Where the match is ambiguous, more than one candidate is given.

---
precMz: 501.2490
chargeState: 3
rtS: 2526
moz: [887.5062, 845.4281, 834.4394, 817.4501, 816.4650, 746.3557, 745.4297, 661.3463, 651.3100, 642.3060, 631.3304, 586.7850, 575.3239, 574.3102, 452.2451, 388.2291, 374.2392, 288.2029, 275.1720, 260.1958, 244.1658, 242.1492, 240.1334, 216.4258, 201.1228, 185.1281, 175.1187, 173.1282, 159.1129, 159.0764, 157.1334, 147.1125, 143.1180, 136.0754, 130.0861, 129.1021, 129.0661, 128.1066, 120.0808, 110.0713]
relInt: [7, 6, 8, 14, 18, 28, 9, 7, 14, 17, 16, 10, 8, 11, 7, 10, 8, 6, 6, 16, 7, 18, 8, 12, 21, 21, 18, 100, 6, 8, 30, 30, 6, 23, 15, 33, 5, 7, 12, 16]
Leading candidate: TVEGSGHMESINIK
Probability correct: 99%
Mods: none | Formula: C62H104N18O23S | Calculated monoisotopic mass: 1500.7242 Da | Mass error: +0.6 ppm | Explained intensity: 47% | Bond coverage: 7 of 13 | Observed mass: 1500.725 Da | Order not shown by the fragments: T1-V2, G4-H7, M8-S10
Assigned peaks:
| m/z | ion |
|---|---|
| 147.1125 | y1 |
| 260.1958 | y2 |
| 374.2392 | y3 |
| 244.1658 | y4^2+ |
| 834.4394 | y7 |
| 586.7850 | y11^2+ |
| 651.3100 | y12^2+ |
| 201.1228 | b2 |
| 129.1021 | y1-H2O |
| 130.0861 | y1-NH3 |
| 642.3060 | y12-H2O^2+ |
| 173.1282 | a2 |
| 110.0713 | H immonium |

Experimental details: For digestion, trypsin was used. Instrument = Q Exactive HF-X; fragmentation = HCD.